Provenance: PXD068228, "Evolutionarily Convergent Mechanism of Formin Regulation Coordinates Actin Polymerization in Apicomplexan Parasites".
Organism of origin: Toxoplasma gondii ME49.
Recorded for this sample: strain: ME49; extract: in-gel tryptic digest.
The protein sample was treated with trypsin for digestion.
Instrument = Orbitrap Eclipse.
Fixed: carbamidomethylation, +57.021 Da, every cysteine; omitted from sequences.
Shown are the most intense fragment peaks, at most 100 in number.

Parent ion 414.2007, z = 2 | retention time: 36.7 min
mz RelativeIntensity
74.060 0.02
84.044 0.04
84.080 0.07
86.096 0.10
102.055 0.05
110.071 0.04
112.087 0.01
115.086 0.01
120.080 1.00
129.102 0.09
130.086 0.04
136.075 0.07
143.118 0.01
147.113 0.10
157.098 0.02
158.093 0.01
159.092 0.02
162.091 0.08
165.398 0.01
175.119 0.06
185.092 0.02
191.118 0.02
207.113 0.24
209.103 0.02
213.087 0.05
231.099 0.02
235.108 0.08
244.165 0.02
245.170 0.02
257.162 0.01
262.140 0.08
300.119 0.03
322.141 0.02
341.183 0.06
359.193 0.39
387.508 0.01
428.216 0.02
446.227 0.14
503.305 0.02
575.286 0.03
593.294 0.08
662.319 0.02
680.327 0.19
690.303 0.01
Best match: FSFSPDK, probability 99%
Monoisotopic mass: 826.3861 Da; Precursor mass error: +0.9 ppm; Bonds covered: 6 of 6; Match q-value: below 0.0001; Source protein: Gpi16 subunit, GPI transamidase component protein (TGME49_308000, S8EMW6); Residues: 630-636; Taxon: Toxoplasma gondii; Observed mass: 826.387 Da; Order taken from the database: none
What each peak is: 120.080: Imm-F, 359.193: y3, 207.113: a2, 680.327: y6, 446.227: y4, 147.113: y1, 129.102: y1-H2O, 262.140: y2, 593.294: y5, 235.108: b2, 84.080: Imm-K-NH3, 341.183: y3-H2O, 213.087: int(PD), 130.086: y1-NH3, 300.119: int(SPD), 575.286: y5-H2O, 662.319: y6-H2O, 428.216: y4-H2O, 185.092: int(SP), 157.098: int(SP-CO), 322.141: int(SFS)